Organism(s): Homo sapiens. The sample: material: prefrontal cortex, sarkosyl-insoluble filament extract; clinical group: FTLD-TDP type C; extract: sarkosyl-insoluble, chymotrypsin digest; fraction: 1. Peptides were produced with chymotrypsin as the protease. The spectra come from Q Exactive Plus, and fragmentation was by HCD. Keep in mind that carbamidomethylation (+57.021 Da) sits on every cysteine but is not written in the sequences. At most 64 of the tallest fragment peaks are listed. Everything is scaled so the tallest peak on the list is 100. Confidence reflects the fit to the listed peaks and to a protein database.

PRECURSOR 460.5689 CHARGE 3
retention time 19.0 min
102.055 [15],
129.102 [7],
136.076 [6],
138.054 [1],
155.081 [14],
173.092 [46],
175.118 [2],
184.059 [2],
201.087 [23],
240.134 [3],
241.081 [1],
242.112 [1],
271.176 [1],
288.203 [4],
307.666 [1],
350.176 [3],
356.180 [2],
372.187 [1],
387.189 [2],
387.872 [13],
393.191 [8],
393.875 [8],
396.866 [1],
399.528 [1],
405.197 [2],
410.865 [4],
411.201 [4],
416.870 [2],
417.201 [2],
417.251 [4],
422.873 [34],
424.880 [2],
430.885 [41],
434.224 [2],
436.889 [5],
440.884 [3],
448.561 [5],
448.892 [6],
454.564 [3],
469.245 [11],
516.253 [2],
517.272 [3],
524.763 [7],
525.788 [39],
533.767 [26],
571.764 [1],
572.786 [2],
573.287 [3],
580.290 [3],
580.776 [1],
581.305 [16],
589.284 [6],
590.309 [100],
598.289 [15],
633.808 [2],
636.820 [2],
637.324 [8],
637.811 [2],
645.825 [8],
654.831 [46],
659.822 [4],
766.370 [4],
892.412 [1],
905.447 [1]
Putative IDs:
* AEEKREGYERL (prob. 0.99)
Mods: none
Share of listed intensity explained: 57%
Bond coverage: 6 of 10
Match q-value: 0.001
Protein match: Ferritin light chain (FTL, P02792)
Location: 56-66
Measured neutral mass: 1378.685 Da
Explained peaks: 288.20 [y2], 637.32 [y5], 766.37 [y6], 525.79 [y8(2+)], 590.31 [y9(2+)], 393.88 [y9(3+)], 654.83 [y10(2+)], 436.89 [y10(3+)], 201.09 [b2], 307.67 [b5(2+)], 372.19 [b6(2+)], 271.18 [y2-NH3], 905.45 [y7-NH3], 517.27 [y8-NH3(2+)], 581.31 [y9-H2O(2+)], 645.83 [y10-H2O(2+)], 173.09 [a2], 454.56 [precursor-H2O(3+)], 387.19 [internal EEK], 102.06 [Imm-E], 136.08 [Imm-Y]